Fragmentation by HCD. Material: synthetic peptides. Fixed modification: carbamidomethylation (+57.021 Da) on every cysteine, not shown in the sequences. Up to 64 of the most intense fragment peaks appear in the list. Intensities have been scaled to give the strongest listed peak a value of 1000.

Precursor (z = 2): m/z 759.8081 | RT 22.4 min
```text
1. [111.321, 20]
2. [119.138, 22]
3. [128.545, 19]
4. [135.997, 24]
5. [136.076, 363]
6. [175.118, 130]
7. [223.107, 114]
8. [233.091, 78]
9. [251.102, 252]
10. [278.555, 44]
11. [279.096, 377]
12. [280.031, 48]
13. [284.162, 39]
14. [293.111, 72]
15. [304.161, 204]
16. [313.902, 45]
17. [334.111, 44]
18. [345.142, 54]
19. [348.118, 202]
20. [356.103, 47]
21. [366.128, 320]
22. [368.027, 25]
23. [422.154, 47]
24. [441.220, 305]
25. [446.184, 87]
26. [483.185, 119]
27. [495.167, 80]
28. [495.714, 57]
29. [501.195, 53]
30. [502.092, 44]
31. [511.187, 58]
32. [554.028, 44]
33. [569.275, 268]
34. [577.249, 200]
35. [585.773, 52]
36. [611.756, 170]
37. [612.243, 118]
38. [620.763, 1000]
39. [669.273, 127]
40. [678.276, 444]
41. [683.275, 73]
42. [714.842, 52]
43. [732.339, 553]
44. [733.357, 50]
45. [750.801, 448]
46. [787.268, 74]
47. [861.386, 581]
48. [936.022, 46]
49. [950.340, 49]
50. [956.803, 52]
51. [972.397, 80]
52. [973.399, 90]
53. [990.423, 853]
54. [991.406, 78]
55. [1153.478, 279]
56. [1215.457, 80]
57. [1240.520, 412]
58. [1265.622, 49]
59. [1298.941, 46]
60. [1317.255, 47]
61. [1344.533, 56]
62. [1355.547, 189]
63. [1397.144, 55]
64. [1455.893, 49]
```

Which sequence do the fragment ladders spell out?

Neutral mass 1517.602 Da (precursor m/z 759.8081, 2+).

We read the y series from the C-terminus, starting from water plus a proton (19.018):
y1 175.118: +156.100 = R
y2 304.161: +129.043 = E
y3 441.220: +137.059 = H
y4 569.275: +128.055 = Q
y5 732.339: +163.064 = Y
y6 861.386: +129.047 = E
y7 990.423: +129.037 = E
y8 1153.478: +163.055 = Y
y9 1240.520: +87.042 = S
y10 1355.547: +115.027 = D
From: last y ion; to: whole peptide (MH+); difference: 163.06 = Y

The b series goes from the N-terminus, and its starting value is a proton (1.007):
b2 279.096: +278.089 = a mass that would fit D + Y, or M + M(+15.99)
b3 366.128: +87.032 = S
b? 787.268: +421.140 = a gap that this step does not resolve
b? 950.340: +163.072 = Y
b? 1215.457: +265.117 = a mass that would fit H + Q
From the last b ion to the whole peptide (MH+, less water): 285.14 = a mass that would fit E + R, or V + W

The match is YDSYEEYQHER (calculated mass 1517.606 Da).

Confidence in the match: 0.99
Peak identities: 175.118 y1, 304.161 y2, 441.220 y3, 569.275 y4, 732.339 y5, 861.386 y6, 990.423 y7, 495.714 y7++, 1153.478 y8, 577.249 y8++, 1240.520 y9, 620.763 y9++, 1355.547 y10, 678.276 y10++, 279.096 b2, 366.128 b3, 787.268 b6, 950.340 b7, 1215.457 b9, 973.399 y7-NH3, 611.756 y9-H2O++, 612.243 y9-NH3++, 669.273 y10-H2O++, 348.118 b3-H2O, 511.187 b4-H2O, 251.102 a2, 750.801 precursor-H2O++, 293.111 internal-YE, 422.154 internal-YEE, 136.076 immonium Y